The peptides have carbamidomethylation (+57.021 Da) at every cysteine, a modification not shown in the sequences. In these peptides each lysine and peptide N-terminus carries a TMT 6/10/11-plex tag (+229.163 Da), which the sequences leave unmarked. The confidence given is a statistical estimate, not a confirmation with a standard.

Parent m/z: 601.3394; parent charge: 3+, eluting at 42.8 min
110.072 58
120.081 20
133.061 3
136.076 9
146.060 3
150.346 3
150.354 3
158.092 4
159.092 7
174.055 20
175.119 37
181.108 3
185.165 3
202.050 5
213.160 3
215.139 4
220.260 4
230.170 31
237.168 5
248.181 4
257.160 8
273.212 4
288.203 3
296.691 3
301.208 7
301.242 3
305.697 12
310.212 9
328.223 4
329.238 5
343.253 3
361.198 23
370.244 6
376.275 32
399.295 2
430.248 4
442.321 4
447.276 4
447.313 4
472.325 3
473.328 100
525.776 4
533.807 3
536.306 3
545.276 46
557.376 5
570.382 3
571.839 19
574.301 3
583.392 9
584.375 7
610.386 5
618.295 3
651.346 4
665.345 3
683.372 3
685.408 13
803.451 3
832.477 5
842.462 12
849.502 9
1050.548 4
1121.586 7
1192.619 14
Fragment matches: 376.275 = y_1 +K, 473.328 = y_2 +P, 237.168 = y_2^2+, 610.386 = y_3 +H, 305.697 = y_3^2+, 329.238 = b_1 +V, 442.321 = b_2 +L, 570.382 = b_3 +Q, 685.408 = b_4 +D, 832.477 = b_5 +F, 1050.548 = b_6 +W[+31.9898], 1121.586 = b_7 +A, 1192.619 = b_8 +A, 665.345 = b_9^2+ +H, 301.242 = a_1, 110.072 = imm H, 120.081 = imm F, 159.092 = imm W, 230.170 = cleaved tag
First choice: VLQDFW[+31.9898]AAHPK
Chance of being right: 0.90
Formula: C79[13C]8H130N18[15N]2O21
Calculated monoisotopic mass: 1800.9928 Da
Precursor error: +2.0 ppm
Bond coverage: 10 of 10
Protein: Glycosyltransferase family 1 protein (DQK91_05445, A0A6P1ZP45)

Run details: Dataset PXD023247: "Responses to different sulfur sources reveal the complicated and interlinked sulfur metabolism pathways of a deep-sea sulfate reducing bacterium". The sample was sourced from Oceanidesulfovibrio marinus. Protease for the digest: trypsin. Fragmentation: HCD; instrument: Q Exactive Plus.